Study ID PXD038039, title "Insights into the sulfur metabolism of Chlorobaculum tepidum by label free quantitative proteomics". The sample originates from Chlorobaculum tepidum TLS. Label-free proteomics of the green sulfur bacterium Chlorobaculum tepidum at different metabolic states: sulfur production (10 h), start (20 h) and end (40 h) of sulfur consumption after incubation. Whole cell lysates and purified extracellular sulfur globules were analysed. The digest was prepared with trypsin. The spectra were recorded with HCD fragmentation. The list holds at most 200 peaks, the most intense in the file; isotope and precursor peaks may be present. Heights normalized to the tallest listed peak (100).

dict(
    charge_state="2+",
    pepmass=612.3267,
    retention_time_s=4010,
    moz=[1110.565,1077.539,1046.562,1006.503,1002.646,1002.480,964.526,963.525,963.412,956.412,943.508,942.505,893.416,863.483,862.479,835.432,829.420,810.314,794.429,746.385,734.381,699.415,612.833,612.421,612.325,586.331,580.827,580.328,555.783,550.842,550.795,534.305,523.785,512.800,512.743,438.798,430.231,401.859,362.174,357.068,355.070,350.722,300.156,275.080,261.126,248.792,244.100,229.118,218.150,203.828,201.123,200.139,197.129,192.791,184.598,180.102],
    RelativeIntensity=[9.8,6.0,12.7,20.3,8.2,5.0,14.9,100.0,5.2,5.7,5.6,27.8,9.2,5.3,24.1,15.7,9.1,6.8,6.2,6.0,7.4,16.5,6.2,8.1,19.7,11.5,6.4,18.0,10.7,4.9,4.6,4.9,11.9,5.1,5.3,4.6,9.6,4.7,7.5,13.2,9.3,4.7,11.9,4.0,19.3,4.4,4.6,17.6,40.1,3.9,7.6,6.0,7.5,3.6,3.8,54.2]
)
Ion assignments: 218.150 y2; 430.231 y4; 586.331 y5; 699.415 y6; 862.479 y7; 963.525 y8; 1110.565 y9; 555.783 y9++; 261.126 b2; 362.174 b3; 794.429 b6; 1006.503 b8; 1077.539 b9; 200.139 y2-H2O; 201.123 y2-NH3; 1046.562 y9-CH4SO; 523.785 y9-CH4SO++; 197.129 b2-CH4SO; 942.505 b8-CH4SO; 580.328 prec-CH4SO++; 612.325 prec++; 534.305 internal TYLR; 580.827 prec-CH4SO++ iso1; 612.833 prec++ iso1; 863.483 y7 iso1; 943.508 b8-CH4SO iso1; 964.526 y8 iso1
Likeliest peptide: IM[Oxidation]TYLRPDAK
ID confidence: secure, 99%
Modifications: oxidation on M2 | Chemical formula: C54H90N14O16S | Monoisotopic mass: 1222.6380 Da | Backbone bonds with an ion: 8 of 9 | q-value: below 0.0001 | Protein: S-adenosylmethionine synthase (metK, Q8KEG7) | Protein positions: 165-174 | Species: Chlorobaculum tepidum | Observed mass: 1222.639 Da | Residues the ladder does not order: P7-D8